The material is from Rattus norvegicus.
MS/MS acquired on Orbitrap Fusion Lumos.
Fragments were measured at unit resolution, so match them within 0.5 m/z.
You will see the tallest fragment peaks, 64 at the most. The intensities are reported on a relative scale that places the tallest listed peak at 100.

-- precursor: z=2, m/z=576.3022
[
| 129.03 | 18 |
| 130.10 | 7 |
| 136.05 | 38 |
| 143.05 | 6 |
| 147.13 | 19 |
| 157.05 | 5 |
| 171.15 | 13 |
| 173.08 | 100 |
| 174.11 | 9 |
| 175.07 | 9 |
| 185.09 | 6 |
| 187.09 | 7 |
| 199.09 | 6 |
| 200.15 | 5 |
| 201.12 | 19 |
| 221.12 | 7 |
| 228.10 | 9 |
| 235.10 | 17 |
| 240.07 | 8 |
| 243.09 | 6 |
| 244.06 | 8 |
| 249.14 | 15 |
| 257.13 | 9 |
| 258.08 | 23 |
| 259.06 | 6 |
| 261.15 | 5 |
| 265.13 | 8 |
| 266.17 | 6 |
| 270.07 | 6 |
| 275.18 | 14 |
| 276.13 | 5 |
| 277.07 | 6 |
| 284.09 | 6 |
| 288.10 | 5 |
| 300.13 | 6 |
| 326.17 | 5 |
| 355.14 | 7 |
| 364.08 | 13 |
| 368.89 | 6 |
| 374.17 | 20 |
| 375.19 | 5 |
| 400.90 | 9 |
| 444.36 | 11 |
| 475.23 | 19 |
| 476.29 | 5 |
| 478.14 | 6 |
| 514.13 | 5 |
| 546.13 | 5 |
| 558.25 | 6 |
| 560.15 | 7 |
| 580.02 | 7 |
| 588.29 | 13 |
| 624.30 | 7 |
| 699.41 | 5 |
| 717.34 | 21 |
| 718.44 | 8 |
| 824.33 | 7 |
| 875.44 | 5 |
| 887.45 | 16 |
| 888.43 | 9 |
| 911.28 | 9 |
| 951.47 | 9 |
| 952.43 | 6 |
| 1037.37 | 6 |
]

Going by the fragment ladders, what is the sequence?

Charge 2+ and m/z 576.3022 put the neutral mass of the precursor at 1150.590 Da.

y series read C-terminus first; origin at water plus a proton (19.018):
y1 147.13: +128.11 = K/Q
y2 275.18: +128.05 = K/Q
y3 374.17: +98.99 = V
y4 475.23: +101.06 = T
y5 588.29: +113.06 = L/I
y6 717.34: +129.05 = E
y(n) 951.47: +234.13 = an unresolved gap
From the final y ion to the whole peptide (MH+): 200.13 = tentatively A + E, or C + P, or L/I + S, or T + V, order unknown

b series, read from the N-terminus, beginning at a proton (1.007):
b2 201.12: +200.11 = tentatively A + E, or C + P, or L/I + S, or T + V, order unknown
b3 288.10: +86.98 = S

The complement of y 717.34 lies 147.16 from b 288.10: perhaps F, or M(+15.99)

These steps get as far as <200.11>S<147.16>ELTV(K/Q)(K/Q), leaving the gaps open. Each L may be isoleucine.

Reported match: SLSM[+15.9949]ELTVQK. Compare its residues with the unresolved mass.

200.11 = SL (calculated 200.116)
147.16 = M[+15.9949] (calculated 147.035)
Total: 1150.590 Da calculated, 1150.590 Da from the precursor.

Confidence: 99%
Ions assigned:
y1-H2O: 129.03
y1: 147.13
a2: 173.08
b2: 201.12
y2-H2O: 257.13
y2-NH3: 258.08
b3-H2O: 270.07
y2: 275.18
b3: 288.10
y3: 374.17
y3 iso1: 375.19
y4: 475.23
b5-H2O: 546.13
y5: 588.29
y6-H2O: 699.41
y6: 717.34
y6 iso1: 718.44
y8: 951.47
y8 iso1: 952.43